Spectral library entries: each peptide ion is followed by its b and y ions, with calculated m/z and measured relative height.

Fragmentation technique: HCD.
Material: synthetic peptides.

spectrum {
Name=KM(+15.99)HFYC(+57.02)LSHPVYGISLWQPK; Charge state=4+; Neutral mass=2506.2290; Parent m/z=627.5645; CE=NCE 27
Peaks
147.113 Th, 10 y1
244.166 Th, 37 y2
279.655 Th, 4 y4(2+)
336.197 Th, 9 y5(2+)
362.168 Th, 6 b5(2+)
372.224 Th, 7 y3
379.713 Th, 5 y6(2+)
413.197 Th, 5 b3
436.255 Th, 5 y7(2+)
439.867 Th, 3 b10(3+)
442.183 Th, 5 b6(2+)
472.890 Th, 13 b11(3+)
527.244 Th, 4 b12(3+)
546.251 Th, 23 b13(3+)
558.303 Th, 79 y4
610.771 Th, 30 b9(2+)
612.957 Th, 8 b15(3+)
644.358 Th, 5 y11(2+)
671.388 Th, 33 y5
708.831 Th, 18 b11(2+)
756.404 Th, 4 y13(2+)
758.420 Th, 85 y6
790.363 Th, 11 b12(2+)
818.874 Th, 100 b13(2+)
875.416 Th, 38 b14(2+)
918.932 Th, 11 b15(2+)
928.525 Th, 11 y8
975.474 Th, 9 b16(2+)
1091.588 Th, 17 y9
}

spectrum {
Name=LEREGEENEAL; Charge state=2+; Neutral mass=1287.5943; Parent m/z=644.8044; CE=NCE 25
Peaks
132.102 Th, 14 y1
203.139 Th, 30 y2
243.134 Th, 5 b2
332.182 Th, 2 y3
357.674 Th, 1 b6(2+)
399.235 Th, 6 b3
422.196 Th, 1 b7(2+)
446.225 Th, 2 y4
479.217 Th, 20 b8(2+)
528.278 Th, 3 b4
543.739 Th, 100 b9(2+)
575.267 Th, 1 y5
579.257 Th, 58 b10(2+)
585.299 Th, 2 b5
588.262 Th, 1 y10(2+)
704.310 Th, 1 y6
714.342 Th, 9 b6
761.331 Th, 1 y7
843.384 Th, 15 b7
890.374 Th, 1 y8
957.427 Th, 13 b8
1046.475 Th, 3 y9
1086.470 Th, 30 b9
1157.507 Th, 12 b10
1175.517 Th, 1 y10
}

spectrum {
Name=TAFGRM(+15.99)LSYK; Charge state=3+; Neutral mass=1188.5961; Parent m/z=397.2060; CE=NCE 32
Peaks
147.113 Th, 100 y1
173.092 Th, 61 b2
267.145 Th, 2 b5(2+)
310.176 Th, 43 y2
320.160 Th, 1 b3
397.205 Th, 24 b7(2+)
397.208 Th, 24 y3
407.218 Th, 1 y6(2+)
435.729 Th, 39 y7(2+)
509.263 Th, 66 y8(2+)
533.283 Th, 2 b5
544.781 Th, 25 y9(2+)
657.328 Th, 4 y5
813.429 Th, 1 y6
870.450 Th, 4 y7
880.435 Th, 2 b8
}

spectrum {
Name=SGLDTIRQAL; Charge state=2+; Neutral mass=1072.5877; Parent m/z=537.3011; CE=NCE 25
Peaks
132.102 Th, 12 y1
145.061 Th, 10 b2
203.139 Th, 12 y2
258.145 Th, 28 b3
331.198 Th, 4 y3
351.219 Th, 1 y6(2+)
372.206 Th, 1 b7(2+)
373.172 Th, 26 b4
408.732 Th, 1 y7(2+)
436.235 Th, 21 b8(2+)
465.274 Th, 14 y8(2+)
471.754 Th, 35 b9(2+)
474.219 Th, 11 b5
487.299 Th, 40 y4
493.785 Th, 3 y9(2+)
587.304 Th, 4 b6
600.383 Th, 32 y5
701.430 Th, 50 y6
743.405 Th, 15 b7
816.457 Th, 100 y7
871.463 Th, 17 b8
929.541 Th, 7 y8
942.500 Th, 18 b9
986.563 Th, 3 y9
}

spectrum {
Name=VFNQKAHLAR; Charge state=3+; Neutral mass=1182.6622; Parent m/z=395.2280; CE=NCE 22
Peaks
175.119 Th, 2 y1
246.156 Th, 2 y2
247.144 Th, 12 b2
248.653 Th, 2 y4(2+)
284.172 Th, 1 y5(2+)
348.219 Th, 3 y6(2+)
359.240 Th, 5 y3
361.187 Th, 1 b3
412.248 Th, 5 y7(2+)
413.222 Th, 2 b7(2+)
469.270 Th, 100 y8(2+)
469.764 Th, 41 b8(2+)
489.246 Th, 1 b4
496.299 Th, 4 y4
542.804 Th, 65 y9(2+)
567.336 Th, 7 y5
695.431 Th, 4 y6
823.490 Th, 1 y7
}

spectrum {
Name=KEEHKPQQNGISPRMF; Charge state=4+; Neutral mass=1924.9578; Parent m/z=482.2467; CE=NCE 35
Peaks
166.086 Th, 32 y1
258.145 Th, 4 b2
275.644 Th, 12 y4(2+)
319.160 Th, 7 y5(2+)
387.187 Th, 9 b3
392.863 Th, 2 b10(3+)
453.228 Th, 6 y3
503.259 Th, 6 b8(2+)
524.246 Th, 15 b4
550.281 Th, 67 y4
560.281 Th, 7 b9(2+)
588.791 Th, 46 b10(2+)
589.293 Th, 24 y10(2+)
637.313 Th, 100 y5
645.333 Th, 4 b11(2+)
652.341 Th, 6 b5
750.397 Th, 3 y6
}

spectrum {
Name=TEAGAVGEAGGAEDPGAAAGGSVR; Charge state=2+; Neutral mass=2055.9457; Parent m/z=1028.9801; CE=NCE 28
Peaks
175.119 Th, 7 y1
231.098 Th, 8 b2
274.187 Th, 3 y2
302.135 Th, 6 b3
359.156 Th, 6 b4
361.219 Th, 3 y3
418.241 Th, 5 y4
430.193 Th, 29 b5
475.262 Th, 19 y5
529.262 Th, 21 b6
546.299 Th, 17 y6
586.283 Th, 5 b7
607.792 Th, 1 y14(2+)
617.337 Th, 15 y7
636.302 Th, 1 y15(2+)
671.821 Th, 2 y16(2+)
688.374 Th, 4 y8
715.326 Th, 11 b8
736.342 Th, 1 y17(2+)
745.395 Th, 3 y9
764.853 Th, 4 y18(2+)
786.363 Th, 10 b9
814.387 Th, 9 y19(2+)
842.448 Th, 100 y10
849.906 Th, 2 y20(2+)
878.416 Th, 4 y21(2+)
900.406 Th, 2 b11
913.935 Th, 5 y22(2+)
957.475 Th, 17 y11
971.443 Th, 4 b12
1086.517 Th, 14 y12
1100.485 Th, 3 b13
1157.555 Th, 8 y13
1214.576 Th, 15 y14
1215.512 Th, 10 b14
1271.597 Th, 39 y15
1342.635 Th, 31 y16
1369.587 Th, 1 b16
1440.624 Th, 1 b17
1471.677 Th, 8 y17
1511.661 Th, 2 b18
1528.699 Th, 45 y18
1582.698 Th, 1 b19
1627.767 Th, 9 y19
1698.804 Th, 1 y20
1755.826 Th, 1 y21
1826.863 Th, 1 y22
}

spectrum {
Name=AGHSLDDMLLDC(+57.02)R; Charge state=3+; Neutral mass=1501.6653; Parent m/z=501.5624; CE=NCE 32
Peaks
175.119 Th, 5 y1
266.125 Th, 8 b3
282.134 Th, 8 y4(2+)
291.138 Th, 1 b6(2+)
335.150 Th, 100 y2
338.676 Th, 2 y5(2+)
348.651 Th, 5 b7(2+)
353.157 Th, 5 b4
414.171 Th, 2 b8(2+)
450.177 Th, 55 y3
466.241 Th, 4 b5
563.261 Th, 97 y4
581.268 Th, 7 b6
619.281 Th, 2 y10(2+)
676.345 Th, 31 y5
696.295 Th, 46 b7
807.385 Th, 1 y6
827.335 Th, 50 b8
922.412 Th, 3 y7
940.419 Th, 11 b9
}

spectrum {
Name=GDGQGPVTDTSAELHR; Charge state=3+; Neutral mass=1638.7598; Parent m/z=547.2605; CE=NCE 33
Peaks
173.056 Th, 63 b2
175.119 Th, 72 y1
213.135 Th, 6 y3(2+)
230.077 Th, 33 b3
277.656 Th, 5 y4(2+)
312.178 Th, 46 y2
313.174 Th, 17 y5(2+)
356.690 Th, 21 y6(2+)
358.136 Th, 23 b4
407.214 Th, 17 y7(2+)
415.157 Th, 10 b5
425.262 Th, 54 y3
464.728 Th, 17 y8(2+)
515.252 Th, 67 y9(2+)
554.305 Th, 65 y4
564.786 Th, 11 y10(2+)
611.278 Th, 15 b7
613.312 Th, 85 y11(2+)
625.342 Th, 67 y5
641.823 Th, 100 y12(2+)
705.852 Th, 8 y13(2+)
712.374 Th, 75 y6
734.363 Th, 15 y14(2+)
813.421 Th, 44 y7
827.353 Th, 11 b9
928.448 Th, 53 y8
1029.496 Th, 77 y9
1128.564 Th, 11 y10
}

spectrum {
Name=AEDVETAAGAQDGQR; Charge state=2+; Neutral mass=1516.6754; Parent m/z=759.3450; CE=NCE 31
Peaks
175.119 Th, 14 y1
201.087 Th, 23 b2
316.114 Th, 67 b3
360.199 Th, 26 y3
415.182 Th, 15 b4
475.226 Th, 11 y4
544.225 Th, 9 b5
603.284 Th, 19 y5
645.273 Th, 17 b6
674.322 Th, 25 y6
716.310 Th, 9 b7
731.343 Th, 100 y7
802.380 Th, 88 y8
873.417 Th, 48 y9
974.465 Th, 83 y10
1103.508 Th, 68 y11
}

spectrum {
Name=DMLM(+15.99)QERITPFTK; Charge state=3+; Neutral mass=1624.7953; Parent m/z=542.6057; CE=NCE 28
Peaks
147.113 Th, 4 y1
246.644 Th, 1 y4(2+)
247.075 Th, 16 b2
248.160 Th, 5 y2
360.159 Th, 3 b3
431.761 Th, 3 y7(2+)
460.702 Th, 1 b7(2+)
492.282 Th, 8 y4
496.282 Th, 3 y8(2+)
507.194 Th, 1 b4
560.311 Th, 14 y9(2+)
567.768 Th, 1 b9(2+)
593.329 Th, 3 y5
633.829 Th, 48 y10(2+)
690.371 Th, 100 y11(2+)
706.413 Th, 1 y6
740.352 Th, 1 b12(2+)
755.891 Th, 2 y12(2+)
1119.616 Th, 1 y9
1134.528 Th, 1 b9
}

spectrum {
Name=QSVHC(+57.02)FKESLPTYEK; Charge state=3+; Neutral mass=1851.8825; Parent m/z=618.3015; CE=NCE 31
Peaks
147.113 Th, 51 y1
216.098 Th, 6 b2
276.155 Th, 15 y2
315.166 Th, 4 b3
319.163 Th, 19 y5(2+)
375.705 Th, 3 y6(2+)
439.219 Th, 17 y3
444.213 Th, 3 b7(2+)
452.225 Th, 4 b4
540.266 Th, 12 y4
547.790 Th, 7 y9(2+)
552.251 Th, 3 b9(2+)
621.324 Th, 3 y10(2+)
637.319 Th, 100 y5
701.340 Th, 19 y11(2+)
750.403 Th, 9 y6
759.324 Th, 15 b6
769.869 Th, 23 y12(2+)
789.375 Th, 4 b13(2+)
819.403 Th, 13 y13(2+)
837.435 Th, 42 y7
862.919 Th, 7 y14(2+)
966.478 Th, 29 y8
1094.573 Th, 5 y9
1241.641 Th, 5 y10
}